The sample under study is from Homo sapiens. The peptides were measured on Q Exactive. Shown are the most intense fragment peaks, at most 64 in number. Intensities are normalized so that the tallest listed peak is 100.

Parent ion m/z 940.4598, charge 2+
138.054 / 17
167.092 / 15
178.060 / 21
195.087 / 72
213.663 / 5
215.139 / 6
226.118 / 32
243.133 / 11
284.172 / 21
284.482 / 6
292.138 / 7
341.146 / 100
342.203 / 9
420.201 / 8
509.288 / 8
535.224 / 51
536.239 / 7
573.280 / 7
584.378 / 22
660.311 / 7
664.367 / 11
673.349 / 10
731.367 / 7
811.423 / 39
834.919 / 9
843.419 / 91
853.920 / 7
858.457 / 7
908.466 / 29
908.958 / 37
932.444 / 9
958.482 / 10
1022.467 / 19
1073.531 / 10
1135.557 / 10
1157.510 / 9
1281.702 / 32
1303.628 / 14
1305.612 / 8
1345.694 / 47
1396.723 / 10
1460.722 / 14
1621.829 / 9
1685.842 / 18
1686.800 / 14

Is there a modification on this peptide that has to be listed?
Yes. To be listed: oxidation on M14.

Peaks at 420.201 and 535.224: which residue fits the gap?
It works out to 115.023, which fits aspartate (D) (residue mass 115.027).

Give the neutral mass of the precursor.
Result 1878.905 Da; calc: (m/z − 1.00728) × 2.

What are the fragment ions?
y2 +HK at 284.172, y5 +AM[Oxidation]A at 573.280, y6 +S at 660.311, y9 +SQF at 1022.467, y10 +L at 1135.557, y12 +PL at 1345.694, y12(2+) at 673.349, y13 +D at 1460.722, y15 +PQ at 1685.842, y15(2+) at 843.419, b2 +GH at 195.087, b3 +P at 292.138, b4 +Q at 420.201, b5 +D at 535.224, b8 +PLL at 858.457, b10 +SQ at 1073.531, y5-64 at 509.288, y9-64 at 958.482, y12-64 at 1281.702, y13-64 at 1396.723, y15-64 at 1621.829, y15-64(2+) at 811.423, a2 at 167.092, prec-64(2+) at 908.466, int PQ at 226.118, int PQD at 341.146, int PQDPLL at 664.367, prec-64(2+) 13C at 908.958

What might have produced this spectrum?
GHPQDPLLSQFSAM[Oxidation]AHK, near certain

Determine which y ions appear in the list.
y2, y5, y6, y9, y10, y12, y13 and y15.

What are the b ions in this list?
b2, b3, b4, b5, b8 and b10.